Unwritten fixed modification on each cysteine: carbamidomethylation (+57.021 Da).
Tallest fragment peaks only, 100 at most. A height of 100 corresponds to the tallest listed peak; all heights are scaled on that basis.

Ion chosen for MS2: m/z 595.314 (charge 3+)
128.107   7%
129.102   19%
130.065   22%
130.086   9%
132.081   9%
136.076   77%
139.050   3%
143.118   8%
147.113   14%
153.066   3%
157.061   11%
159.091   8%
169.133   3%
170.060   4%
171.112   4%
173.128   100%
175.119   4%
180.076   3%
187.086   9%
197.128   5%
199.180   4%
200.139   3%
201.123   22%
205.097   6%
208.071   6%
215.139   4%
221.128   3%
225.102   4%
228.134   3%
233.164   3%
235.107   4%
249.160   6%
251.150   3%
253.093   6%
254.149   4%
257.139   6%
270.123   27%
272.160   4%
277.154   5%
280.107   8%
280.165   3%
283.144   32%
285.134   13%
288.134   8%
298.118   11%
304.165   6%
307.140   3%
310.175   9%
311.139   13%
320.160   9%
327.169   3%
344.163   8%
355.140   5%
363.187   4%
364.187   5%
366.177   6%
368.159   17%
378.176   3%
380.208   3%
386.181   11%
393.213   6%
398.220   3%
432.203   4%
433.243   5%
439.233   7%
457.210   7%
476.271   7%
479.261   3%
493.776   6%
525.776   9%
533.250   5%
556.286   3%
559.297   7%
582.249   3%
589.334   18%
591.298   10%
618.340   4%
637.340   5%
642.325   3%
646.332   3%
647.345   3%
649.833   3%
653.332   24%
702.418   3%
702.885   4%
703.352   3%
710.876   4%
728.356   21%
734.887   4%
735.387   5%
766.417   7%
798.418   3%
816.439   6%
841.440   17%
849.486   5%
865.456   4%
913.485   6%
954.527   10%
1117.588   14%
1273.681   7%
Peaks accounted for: y1 at 147.113 | y3 at 363.187 | y4 at 476.271 | y5 at 591.298 | y6 at 728.356 | y7 at 841.440 | y8 at 954.527 | y9 at 1117.588 | y9^2 at 559.297 | y11 at 1273.681 | y11^2 at 637.340 | y12^2 at 710.876 | b2 at 201.123 | b3 at 364.187 | y1-18 at 129.102 | y1-17 at 130.086 | a2 at 173.128 | int. FGV at 304.165 | int. GVY at 320.160 | int. IHD at 366.177 | int. YFG at 368.159 | int. GVYL at 433.243 | int. LIHD at 479.261 | Imm-Y at 136.076
Suggested sequence: SIYFGVYLIHDLSEK
Reliability: confident
Runners-up: none close
PTMs: none
Monoisotopic mass: 1782.9192 Da
Intensity explained: 45%
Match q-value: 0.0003
Precursor neutral mass: 1782.920 Da
Stretches of unproven order: S1-I2, G5-V6, S13-E14

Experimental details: Digestion: trypsin. The measurements used Q Exactive as the mass spectrometer and HCD for fragmentation.